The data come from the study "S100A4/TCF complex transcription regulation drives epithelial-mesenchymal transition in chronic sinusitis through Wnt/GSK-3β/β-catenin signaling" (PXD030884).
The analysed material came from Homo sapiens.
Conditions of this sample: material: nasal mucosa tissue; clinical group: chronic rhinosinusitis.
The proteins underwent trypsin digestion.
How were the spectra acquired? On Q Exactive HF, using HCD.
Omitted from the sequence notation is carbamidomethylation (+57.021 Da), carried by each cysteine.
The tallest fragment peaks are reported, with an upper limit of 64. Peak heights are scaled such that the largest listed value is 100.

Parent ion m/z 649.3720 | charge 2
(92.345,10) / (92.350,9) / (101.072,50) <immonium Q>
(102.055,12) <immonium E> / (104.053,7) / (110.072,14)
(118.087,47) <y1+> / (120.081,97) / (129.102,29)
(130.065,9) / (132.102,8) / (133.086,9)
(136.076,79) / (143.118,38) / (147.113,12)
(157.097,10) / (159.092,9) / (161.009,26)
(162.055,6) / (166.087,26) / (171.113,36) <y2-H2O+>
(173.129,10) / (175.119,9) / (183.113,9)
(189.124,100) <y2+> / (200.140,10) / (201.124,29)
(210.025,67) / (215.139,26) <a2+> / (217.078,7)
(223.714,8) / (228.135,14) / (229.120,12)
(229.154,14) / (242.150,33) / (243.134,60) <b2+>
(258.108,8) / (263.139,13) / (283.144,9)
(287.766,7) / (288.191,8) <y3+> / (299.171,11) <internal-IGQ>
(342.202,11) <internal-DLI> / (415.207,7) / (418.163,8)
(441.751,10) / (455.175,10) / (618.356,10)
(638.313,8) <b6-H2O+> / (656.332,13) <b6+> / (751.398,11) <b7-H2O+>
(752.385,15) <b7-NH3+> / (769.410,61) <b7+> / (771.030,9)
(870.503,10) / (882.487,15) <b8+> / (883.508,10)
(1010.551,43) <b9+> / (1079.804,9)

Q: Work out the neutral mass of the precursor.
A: 1296.729 Da, obtained as 2 × (m/z − 1.00728).

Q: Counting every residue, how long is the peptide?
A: The peptide is 12 residues long.

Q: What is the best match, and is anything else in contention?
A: LEIGQDLIQVAV, almost certain

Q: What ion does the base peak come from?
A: Assignment for m/z 189.124: y2+, i.e. the last 2 residues (AV), charge 1+.

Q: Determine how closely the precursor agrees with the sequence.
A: Theoretical m/z 649.3717; mass error +0.4 ppm.

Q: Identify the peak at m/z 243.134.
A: m/z: 243.134 | Ion: b2+ | Description: the first 2 residues (LE), charge 1+